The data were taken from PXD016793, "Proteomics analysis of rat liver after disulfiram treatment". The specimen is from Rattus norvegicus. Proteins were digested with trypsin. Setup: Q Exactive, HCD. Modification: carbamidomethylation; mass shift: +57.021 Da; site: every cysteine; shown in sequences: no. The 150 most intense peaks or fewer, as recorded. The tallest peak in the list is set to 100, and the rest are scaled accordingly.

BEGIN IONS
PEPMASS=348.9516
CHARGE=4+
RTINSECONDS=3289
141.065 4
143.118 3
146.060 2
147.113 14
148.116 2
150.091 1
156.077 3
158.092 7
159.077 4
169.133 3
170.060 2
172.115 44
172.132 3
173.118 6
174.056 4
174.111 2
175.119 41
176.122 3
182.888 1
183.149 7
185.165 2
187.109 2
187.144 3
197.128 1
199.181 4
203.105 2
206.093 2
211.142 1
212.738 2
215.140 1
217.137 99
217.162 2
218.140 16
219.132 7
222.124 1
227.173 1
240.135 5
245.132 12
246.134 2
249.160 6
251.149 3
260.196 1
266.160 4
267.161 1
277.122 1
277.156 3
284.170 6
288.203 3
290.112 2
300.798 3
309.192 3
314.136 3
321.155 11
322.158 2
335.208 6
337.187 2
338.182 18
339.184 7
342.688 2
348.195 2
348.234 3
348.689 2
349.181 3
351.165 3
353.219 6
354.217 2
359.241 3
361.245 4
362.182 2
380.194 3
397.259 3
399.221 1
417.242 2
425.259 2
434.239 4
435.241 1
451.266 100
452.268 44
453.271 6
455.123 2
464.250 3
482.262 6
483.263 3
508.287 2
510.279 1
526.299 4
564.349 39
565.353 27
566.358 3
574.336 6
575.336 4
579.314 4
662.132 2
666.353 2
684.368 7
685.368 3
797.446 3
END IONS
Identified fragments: 147.11 y(1), 148.12 y(1) 13C, 240.14 b(2)-NH3, 266.16 y(2)-H2O, 267.16 y(2)-H2O 13C, 284.17 y(2), 342.69 y(6)^2, 353.22 b(3)-NH3, 397.26 y(3), 482.26 b(4)-NH3, 483.26 b(4)-NH3 13C, 508.29 y(4)-H2O, 526.30 y(4), 579.31 b(5)-NH3, 666.35 y(6)-H2O, 684.37 y(6), 685.37 y(6) 13C, 797.45 y(7)
Peptide call: QKLEPLGTELHK (prob. 0.90)
Elemental formula: C62H105N17O19
Monoisotopic mass: 1391.7773 Da
Bond coverage: 6 of 11
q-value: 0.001
From protein: Apolipoprotein A-I (Apoa1, P04639)
Organism: Rattus norvegicus
Order not shown by the fragments: Q1-P5, G7-T8